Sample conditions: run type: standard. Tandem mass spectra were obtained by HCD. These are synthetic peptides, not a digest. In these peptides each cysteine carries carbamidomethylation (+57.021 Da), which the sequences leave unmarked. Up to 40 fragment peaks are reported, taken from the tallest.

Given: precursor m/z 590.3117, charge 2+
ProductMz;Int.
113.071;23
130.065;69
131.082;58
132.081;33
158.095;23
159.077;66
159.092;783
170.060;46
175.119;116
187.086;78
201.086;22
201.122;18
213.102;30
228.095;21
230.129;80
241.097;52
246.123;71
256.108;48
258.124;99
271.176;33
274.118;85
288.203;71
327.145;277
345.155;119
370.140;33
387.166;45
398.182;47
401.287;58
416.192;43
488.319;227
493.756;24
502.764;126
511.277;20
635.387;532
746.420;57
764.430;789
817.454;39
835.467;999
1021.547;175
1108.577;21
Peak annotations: 175.119: y1 +R, 288.203: y2 +L, 401.287: y3 +I, 488.319: y4 +S, 635.387: y5 +F, 764.430: y6 +E, 835.467: y7 +A, 1021.547: y8 +W, 511.277: y8++, 1108.577: y9 +S, 159.077: b2 +AS, 345.155: b3 +W, 416.192: b4 +A, 158.095: y1-NH3, 271.176: y2-NH3, 746.420: y6-H2O, 817.454: y7-H2O, 502.764: y8-NH3++, 327.145: b3-H2O, 398.182: b4-H2O, 131.082: a2, 201.086: AE internal, 201.122: SI internal, 230.129: WA-CO internal, 246.123: SW-CO internal, 256.108: SW-H2O internal, 258.124: WA internal, 274.118: SW internal, 387.166: WAE internal, 159.092: immonium W
Best match: ASWAEFSILR
Confidence: 0.99
Theoretical neutral mass: 1178.6084 Da
Precursor error: +0.4 ppm
Share of listed intensity explained: 93%